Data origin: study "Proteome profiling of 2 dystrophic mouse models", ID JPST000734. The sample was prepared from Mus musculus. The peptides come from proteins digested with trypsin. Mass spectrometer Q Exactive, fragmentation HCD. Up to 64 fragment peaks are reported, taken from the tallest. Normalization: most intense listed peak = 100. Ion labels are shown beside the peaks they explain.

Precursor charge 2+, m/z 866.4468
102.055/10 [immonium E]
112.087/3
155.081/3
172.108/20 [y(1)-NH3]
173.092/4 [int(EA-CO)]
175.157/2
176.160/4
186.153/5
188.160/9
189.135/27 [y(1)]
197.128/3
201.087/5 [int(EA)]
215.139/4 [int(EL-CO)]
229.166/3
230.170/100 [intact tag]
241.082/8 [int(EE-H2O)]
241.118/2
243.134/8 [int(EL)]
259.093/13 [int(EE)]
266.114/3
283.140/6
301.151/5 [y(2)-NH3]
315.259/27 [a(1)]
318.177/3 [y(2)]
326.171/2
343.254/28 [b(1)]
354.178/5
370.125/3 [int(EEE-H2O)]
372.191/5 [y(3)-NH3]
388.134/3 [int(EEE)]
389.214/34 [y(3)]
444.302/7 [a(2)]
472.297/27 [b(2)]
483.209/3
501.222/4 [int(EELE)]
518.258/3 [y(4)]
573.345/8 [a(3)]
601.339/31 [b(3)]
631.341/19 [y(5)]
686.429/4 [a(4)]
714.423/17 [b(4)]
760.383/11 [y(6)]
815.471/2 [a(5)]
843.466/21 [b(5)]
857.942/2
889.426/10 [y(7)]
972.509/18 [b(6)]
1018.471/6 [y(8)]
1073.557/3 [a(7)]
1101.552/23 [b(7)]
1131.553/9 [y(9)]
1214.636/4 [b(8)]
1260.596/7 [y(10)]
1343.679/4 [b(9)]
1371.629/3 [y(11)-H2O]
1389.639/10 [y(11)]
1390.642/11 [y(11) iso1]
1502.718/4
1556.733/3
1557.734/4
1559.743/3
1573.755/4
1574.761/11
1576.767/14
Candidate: [+229.1629]-IEELEEEIEAER[+14.0157] (prob. 0.40) or [+229.1629]-IEELEEELEAER[+14.0157] (prob. 0.40) or [+229.1629]-IEELEEEIEAE[+14.0157]R (prob. 0.05)
Precursor neutral mass: 1730.879 Da